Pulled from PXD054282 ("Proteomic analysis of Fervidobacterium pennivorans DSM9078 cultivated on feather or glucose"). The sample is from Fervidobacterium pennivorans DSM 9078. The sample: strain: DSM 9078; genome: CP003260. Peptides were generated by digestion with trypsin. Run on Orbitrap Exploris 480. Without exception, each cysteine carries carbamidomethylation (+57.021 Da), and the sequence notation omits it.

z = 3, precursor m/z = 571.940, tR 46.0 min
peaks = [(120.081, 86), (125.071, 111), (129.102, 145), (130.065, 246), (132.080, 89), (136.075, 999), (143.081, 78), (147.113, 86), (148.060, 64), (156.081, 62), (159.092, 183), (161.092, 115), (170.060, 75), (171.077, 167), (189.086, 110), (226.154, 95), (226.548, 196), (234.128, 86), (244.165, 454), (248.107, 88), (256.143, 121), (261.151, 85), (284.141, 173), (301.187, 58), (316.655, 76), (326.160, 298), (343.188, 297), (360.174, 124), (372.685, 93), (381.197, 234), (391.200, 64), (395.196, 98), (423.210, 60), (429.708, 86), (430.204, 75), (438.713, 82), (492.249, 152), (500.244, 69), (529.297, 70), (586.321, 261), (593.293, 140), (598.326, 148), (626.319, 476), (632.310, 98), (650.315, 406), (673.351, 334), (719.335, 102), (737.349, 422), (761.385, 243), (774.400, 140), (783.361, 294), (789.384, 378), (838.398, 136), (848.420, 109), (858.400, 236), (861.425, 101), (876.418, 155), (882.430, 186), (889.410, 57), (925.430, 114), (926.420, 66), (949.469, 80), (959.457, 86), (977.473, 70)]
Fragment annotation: imm(Y) (136.075), b4 (626.319), y2 (244.165), y7 (737.349), y6 (650.315), b5 (789.384), y7-64 (673.351), b2-17 (326.160), b2 (343.188), y6-64 (586.321), a5 (761.385), b6-18 (858.400), imm(W) (159.092), PW internal (284.141), ST-18 internal (171.077), b6 (876.418), y4 (492.249), a4 (598.326), y1-18 (129.102), y5 (593.293), y8-64 (774.400), y8 (838.398), y7-18^2+ (360.174), PW-28 internal (256.143), ST-28 internal (161.092), y9 (925.430), ST internal (189.086), a6 (848.420), y7-18 (719.335), b5^2+ (395.196), y6-18 (632.310), y2-18 (226.154), b6-18^2+ (429.708), b7-18 (959.457), y1 (147.113), b6^2+ (438.713), a7 (949.469), y6-18^2+ (316.655), b7 (977.473), y5-64 (529.297), y3 (391.200), b3-17 (423.210)
Sequence: WRPWYSTSGTTM(+15.99)PK - firm, 99%
Calculated mass: 1712.7981 Da | Matched intensity: 77% | Cleavages seen: 11 of 13 | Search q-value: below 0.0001 | Protein match: Uncharacterized protein (Ferpe_1343, H9UD27) | Protein positions: 565-578 | Taxon: Fervidobacterium pennivorans | Measured neutral mass: 1712.798 Da